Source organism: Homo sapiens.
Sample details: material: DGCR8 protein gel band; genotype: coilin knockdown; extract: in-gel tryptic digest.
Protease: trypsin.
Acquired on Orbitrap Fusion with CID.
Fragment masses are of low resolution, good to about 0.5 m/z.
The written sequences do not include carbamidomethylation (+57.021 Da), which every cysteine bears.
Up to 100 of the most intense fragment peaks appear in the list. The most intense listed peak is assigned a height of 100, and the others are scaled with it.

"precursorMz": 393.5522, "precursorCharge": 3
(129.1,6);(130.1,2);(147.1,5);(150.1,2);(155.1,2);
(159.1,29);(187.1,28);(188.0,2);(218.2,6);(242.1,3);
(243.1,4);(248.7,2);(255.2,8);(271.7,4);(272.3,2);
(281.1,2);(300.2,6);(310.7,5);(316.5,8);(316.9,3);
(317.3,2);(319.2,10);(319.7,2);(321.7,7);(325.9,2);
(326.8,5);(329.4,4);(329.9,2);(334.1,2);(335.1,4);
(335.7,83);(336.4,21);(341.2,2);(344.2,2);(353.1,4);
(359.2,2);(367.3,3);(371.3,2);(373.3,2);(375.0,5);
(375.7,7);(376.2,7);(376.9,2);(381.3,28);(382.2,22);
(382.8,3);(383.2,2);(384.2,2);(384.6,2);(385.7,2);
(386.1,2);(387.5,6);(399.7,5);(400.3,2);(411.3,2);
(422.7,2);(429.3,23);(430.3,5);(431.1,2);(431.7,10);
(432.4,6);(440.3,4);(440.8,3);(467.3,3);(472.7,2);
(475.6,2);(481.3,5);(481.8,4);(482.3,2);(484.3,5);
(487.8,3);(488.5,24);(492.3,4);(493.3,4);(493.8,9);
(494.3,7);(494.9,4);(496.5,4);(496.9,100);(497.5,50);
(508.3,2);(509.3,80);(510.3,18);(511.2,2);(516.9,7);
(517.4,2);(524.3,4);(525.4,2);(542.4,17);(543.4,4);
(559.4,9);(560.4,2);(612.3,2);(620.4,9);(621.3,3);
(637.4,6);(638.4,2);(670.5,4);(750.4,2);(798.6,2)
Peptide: SVIELQQYAK, probability 0.99
Modified residues: none | Chemical formula: C53H87N13O17 | Theoretical neutral mass: 1177.6343 Da | Matched intensity: 55% | Species: Homo sapiens
What each peak is: 496.9 y(8)++, 335.7 b(6)++, 509.3 y(4), 159.1 a(2), 381.3 y(3), 187.1 b(2), 429.3 b(4), 510.3 y(4) 13C, 542.4 b(5), 319.2 y(5)++, 620.4 y(5)-NH3, 218.2 y(2), 300.2 b(3), 637.4 y(5), 430.3 b(4) 13C, 147.1 y(1), 670.5 b(6), 543.4 b(5) 13C, 621.3 y(5)-NH3 13C, 798.6 b(7), 750.4 y(6), 411.3 b(4)-H2O, 638.4 y(5) 13C